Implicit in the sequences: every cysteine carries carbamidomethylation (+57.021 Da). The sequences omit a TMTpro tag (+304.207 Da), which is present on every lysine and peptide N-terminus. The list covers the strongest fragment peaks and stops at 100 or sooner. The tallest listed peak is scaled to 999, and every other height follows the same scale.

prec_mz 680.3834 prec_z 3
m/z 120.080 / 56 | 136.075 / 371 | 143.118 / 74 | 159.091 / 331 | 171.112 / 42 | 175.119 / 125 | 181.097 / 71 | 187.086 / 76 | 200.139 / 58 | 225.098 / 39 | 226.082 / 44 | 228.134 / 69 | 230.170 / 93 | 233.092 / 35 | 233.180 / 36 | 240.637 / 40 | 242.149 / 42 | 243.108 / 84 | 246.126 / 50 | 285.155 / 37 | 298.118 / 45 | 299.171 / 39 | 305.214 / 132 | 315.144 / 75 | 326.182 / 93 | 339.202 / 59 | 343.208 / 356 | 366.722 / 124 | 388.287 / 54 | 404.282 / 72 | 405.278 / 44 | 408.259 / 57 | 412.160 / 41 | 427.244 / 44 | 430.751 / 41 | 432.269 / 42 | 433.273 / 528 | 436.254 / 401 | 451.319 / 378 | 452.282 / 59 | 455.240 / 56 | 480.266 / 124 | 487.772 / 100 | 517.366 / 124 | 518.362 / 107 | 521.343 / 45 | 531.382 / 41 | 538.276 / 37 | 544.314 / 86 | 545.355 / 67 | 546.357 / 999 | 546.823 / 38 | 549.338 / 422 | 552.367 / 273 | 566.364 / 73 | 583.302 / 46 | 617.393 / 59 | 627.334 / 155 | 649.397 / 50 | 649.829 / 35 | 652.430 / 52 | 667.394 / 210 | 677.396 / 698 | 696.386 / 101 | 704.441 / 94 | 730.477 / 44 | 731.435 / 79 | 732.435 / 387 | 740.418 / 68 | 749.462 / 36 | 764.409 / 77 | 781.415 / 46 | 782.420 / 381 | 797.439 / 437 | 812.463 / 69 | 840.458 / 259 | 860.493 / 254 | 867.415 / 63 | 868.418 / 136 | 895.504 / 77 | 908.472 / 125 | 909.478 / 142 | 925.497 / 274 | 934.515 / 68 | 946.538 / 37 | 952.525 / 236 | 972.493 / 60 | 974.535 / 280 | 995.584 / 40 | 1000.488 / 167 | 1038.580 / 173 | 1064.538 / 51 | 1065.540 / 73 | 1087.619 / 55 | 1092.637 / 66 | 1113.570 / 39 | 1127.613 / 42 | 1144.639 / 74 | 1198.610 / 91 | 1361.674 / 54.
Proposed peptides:
1. QIWQNLGLDDTK (99%)
Precursor error: -3.0 ppm; Explained intensity: 39%; Bond coverage: 11 of 11; Protein: Alanine--tRNA ligase, cytoplasmic (AARS1, P49588); Taxon: Homo sapiens; Neutral mass: 2038.128 Da; Residues whose order the peaks leave open: none
Interpreted peaks: Imm-W = 159.091; NLG internal = 285.155; intact tag = 305.214; a1 = 405.278; b1 = 433.273; y1 = 451.319; a2 = 518.362; b2 = 546.357; y2 = 552.367; y3 = 667.394; a3 = 704.441; b3 = 732.435; y4-H2O = 764.409; y4 = 782.420; b4 = 860.493; y5 = 895.504; y6-H2O = 934.515; a5 = 946.538; y6 = 952.525; b5 = 974.535; b6 = 1087.619; b7-NH3 = 1127.613; b7 = 1144.639

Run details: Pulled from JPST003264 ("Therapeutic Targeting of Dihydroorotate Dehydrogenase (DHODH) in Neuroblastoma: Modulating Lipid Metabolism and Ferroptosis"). Species sampled: Homo sapiens. The sample: strain: SK-N-BE(2)C; material: cells; medium: DMEM with 10% fetal bovine serum; mixed conditions: Regorafenib vs DMSO vehicle, DHODH shRNA knockdown vs LacZ control; fraction: fraction 7. Digested with trypsin. The mass spectrometer used was Orbitrap Fusion Lumos, with HCD as the fragmentation method.